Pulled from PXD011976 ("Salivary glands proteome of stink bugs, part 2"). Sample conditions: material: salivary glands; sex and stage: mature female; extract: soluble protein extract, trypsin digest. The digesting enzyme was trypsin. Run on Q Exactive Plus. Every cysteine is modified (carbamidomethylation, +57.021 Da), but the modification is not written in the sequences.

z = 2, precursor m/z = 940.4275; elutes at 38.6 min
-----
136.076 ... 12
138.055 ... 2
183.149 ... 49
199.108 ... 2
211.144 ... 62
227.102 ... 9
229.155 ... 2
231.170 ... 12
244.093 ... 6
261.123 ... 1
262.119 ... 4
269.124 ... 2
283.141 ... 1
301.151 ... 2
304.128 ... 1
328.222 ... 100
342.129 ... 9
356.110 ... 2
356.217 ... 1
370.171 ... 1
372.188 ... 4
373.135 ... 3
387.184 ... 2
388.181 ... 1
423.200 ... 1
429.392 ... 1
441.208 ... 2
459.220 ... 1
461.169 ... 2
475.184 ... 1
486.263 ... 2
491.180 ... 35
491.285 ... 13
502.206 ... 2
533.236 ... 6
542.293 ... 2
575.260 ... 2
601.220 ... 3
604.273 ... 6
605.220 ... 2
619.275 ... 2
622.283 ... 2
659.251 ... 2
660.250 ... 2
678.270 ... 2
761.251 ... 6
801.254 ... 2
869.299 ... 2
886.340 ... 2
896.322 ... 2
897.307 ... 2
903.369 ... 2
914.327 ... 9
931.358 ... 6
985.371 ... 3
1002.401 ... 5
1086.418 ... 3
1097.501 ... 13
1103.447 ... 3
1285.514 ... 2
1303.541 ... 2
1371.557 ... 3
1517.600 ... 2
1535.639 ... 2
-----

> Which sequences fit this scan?
DQENNCGIATQASYPLV
Confidence: secure, 99%

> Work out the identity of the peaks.
136.076 → Imm-Y
183.149 → PL-CO internal
211.144 → PL internal
231.170 → y2
244.093 → b2
261.123 → YP internal
283.141 → ATQ-H2O internal
301.151 → ATQ internal
328.222 → y3
356.110 → b3-NH3
372.188 → ATQA internal
373.135 → b3
388.181 → TQAS internal
491.285 → y4
601.220 → b5
761.251 → b6
914.327 → b8-NH3
931.358 → b8
985.371 → b9-NH3
1002.401 → b9
1086.418 → b10-NH3
1103.447 → b10
1285.514 → b12-NH3
1371.557 → b13-H2O

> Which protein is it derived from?
Cathepsin L (NEZAVI_LOCUS3115, A0A9P0E5W9), residues 318 to 334.